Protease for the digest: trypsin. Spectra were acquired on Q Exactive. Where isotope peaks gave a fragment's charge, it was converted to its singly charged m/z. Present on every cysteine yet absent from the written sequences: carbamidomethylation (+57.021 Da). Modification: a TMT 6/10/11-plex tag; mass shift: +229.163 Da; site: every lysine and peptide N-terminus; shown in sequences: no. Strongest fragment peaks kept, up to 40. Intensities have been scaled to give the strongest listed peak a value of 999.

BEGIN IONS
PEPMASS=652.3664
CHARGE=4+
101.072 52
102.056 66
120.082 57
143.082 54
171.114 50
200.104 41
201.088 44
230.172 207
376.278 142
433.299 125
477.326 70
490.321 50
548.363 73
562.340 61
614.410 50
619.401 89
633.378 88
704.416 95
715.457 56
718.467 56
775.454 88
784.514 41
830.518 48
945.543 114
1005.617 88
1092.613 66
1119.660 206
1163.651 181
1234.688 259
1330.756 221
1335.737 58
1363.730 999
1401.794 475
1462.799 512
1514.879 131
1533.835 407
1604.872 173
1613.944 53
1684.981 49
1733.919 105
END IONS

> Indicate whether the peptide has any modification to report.
Reportable modification: yes; deamidation on Q17.

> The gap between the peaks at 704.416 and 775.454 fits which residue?
The gap comes to 71.038. The residue that fits is alanine (A), residue mass 71.037.

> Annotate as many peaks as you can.
433.299 y(2), 562.340 y(3), 633.378 y(4), 704.416 y(5), 775.454 y(6), 830.518 b(3), 945.543 b(4), 1092.613 b(5), 1163.651 b(6), 1234.688 b(7), 1363.730 b(8), 1462.799 b(9), 1533.835 b(10), 1604.872 b(11), 1335.737 a(8), 143.082 internal AA, 171.114 internal VA, 200.104 internal AQ, 201.088 internal AE, 101.072 imm Q, 102.056 imm E, 120.082 imm F, 230.172 intact tag

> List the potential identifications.
1. KQDDFAAEVAAQVAAAQ(+0.98)KG, secure

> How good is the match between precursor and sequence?
That is an error of +1.7 ppm, since the calculated m/z is 652.3653.

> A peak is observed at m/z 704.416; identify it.
The m/z 704.416 peak is y(5), meaning the last 5 residues (AAQKG), charge 1+.

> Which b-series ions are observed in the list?
b3, b4, b5, b6, b7, b8, b9, b10 and b11.